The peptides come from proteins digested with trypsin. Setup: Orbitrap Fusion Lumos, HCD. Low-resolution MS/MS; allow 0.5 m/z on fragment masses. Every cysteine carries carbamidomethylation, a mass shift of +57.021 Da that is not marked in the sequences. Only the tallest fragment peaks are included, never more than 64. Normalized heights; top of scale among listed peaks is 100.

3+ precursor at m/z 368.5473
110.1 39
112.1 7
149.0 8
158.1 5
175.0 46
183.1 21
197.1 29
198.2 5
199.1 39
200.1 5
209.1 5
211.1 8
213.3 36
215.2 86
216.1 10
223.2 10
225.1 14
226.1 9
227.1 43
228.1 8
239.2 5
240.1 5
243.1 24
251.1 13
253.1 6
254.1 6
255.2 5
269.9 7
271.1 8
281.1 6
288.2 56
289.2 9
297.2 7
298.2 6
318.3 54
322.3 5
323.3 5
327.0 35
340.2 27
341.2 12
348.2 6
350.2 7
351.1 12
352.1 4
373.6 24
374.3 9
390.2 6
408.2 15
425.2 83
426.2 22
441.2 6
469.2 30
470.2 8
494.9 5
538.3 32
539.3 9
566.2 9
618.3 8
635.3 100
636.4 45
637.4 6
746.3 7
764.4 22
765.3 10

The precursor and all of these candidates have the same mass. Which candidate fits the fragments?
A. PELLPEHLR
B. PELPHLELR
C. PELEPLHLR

C, namely PELEPLHLR.

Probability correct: 0.99
Annotated peaks:
110.1  immonium H
158.1  y1-NH3
175.0  y1
199.1  a2
209.1  b2-H2O
213.3  y3^2+
227.1  b2
269.9  y4^2+
271.1  y2-NH3
288.2  y2
318.3  y5^2+
340.2  b3
408.2  y3-NH3
425.2  y3
426.2  y3 isotope
469.2  b4
470.2  b4 isotope
538.3  y4
539.3  y4 isotope
566.2  b5
635.3  y5
636.4  y5 isotope
764.4  y6
765.3  y6 isotope